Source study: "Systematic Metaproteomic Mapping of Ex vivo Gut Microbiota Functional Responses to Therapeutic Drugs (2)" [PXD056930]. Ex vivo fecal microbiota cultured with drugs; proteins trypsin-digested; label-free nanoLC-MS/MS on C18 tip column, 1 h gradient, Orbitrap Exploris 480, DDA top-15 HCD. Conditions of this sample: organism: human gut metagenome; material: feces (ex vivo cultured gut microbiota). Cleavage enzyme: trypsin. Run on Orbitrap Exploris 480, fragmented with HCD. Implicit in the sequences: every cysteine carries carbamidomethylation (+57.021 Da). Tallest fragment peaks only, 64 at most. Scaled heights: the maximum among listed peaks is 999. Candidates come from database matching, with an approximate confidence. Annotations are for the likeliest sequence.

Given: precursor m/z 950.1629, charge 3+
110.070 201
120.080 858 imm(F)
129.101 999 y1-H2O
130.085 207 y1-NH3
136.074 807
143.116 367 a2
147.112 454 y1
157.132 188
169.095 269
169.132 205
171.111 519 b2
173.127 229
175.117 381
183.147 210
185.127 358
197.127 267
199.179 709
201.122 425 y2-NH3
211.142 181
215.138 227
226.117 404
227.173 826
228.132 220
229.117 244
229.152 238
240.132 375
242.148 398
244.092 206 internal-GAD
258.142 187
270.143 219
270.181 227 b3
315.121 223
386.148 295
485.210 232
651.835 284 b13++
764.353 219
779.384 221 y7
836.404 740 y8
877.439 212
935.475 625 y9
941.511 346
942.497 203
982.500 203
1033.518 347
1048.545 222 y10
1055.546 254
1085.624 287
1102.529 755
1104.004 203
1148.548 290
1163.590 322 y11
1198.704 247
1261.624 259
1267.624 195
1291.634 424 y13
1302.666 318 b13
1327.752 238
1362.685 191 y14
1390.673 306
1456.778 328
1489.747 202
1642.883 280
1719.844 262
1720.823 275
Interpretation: VAVFTQGAKAEEALAAGADIVGFDDLAAK [90%]
PTMs: none | Calculated mass: 2847.4654 Da | Error: +0.5 ppm | Explained intensity: 35%